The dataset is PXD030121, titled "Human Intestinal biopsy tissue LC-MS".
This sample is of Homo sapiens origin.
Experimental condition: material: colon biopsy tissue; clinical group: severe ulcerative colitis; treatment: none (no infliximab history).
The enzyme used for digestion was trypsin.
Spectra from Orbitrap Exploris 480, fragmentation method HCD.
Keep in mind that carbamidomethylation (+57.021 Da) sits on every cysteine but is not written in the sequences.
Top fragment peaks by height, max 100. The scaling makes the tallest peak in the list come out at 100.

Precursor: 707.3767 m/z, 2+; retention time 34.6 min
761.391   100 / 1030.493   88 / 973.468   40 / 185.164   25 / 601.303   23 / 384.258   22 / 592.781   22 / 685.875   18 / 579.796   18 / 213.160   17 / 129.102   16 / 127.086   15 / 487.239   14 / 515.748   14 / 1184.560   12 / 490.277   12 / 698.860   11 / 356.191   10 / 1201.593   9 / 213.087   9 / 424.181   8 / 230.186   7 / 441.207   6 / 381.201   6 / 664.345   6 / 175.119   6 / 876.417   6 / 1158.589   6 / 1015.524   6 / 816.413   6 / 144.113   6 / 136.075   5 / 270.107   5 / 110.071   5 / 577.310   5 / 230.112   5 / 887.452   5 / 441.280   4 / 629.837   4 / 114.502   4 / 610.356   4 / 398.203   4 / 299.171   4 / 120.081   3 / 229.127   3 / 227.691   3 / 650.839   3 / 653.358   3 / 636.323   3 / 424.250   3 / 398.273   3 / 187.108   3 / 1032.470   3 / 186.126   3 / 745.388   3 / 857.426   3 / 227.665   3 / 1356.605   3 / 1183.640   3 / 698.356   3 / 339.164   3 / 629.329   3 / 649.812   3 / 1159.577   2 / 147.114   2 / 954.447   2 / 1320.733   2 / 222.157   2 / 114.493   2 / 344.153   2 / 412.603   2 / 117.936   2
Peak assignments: 175.119 y1 | 490.277 y4 | 577.310 y5 | 664.345 y6 | 761.391 y7 | 381.201 y7(2+) | 876.417 y8 | 973.468 y9 | 487.239 y9(2+) | 1030.493 y10 | 515.748 y10(2+) | 1201.593 y11 | 601.303 y11(2+) | 650.839 y12(2+) | 213.160 b2 | 384.258 b3 | 441.280 b4 | 653.358 b6 | 1184.560 y11-NH3 | 592.781 y11-NH3(2+) | 424.250 b4-NH3 | 636.323 b6-NH3 | 185.164 a2 | 698.860 precursor-NH3(2+) | 213.087 int(PD) | 270.107 int(GPD) | 441.207 int(K(carb)GPD) | 120.081 immonium F
Candidate peptides: {"LVK(carb)GPDPSSPAFR": 0.90}
PTMs: carbamylation on K3; Elemental formula: C63H100N18O19; Monoisotopic mass: 1412.7412 Da; Precursor error: -1.7 ppm; Species: Homo sapiens; Order taken from the database: P10-F12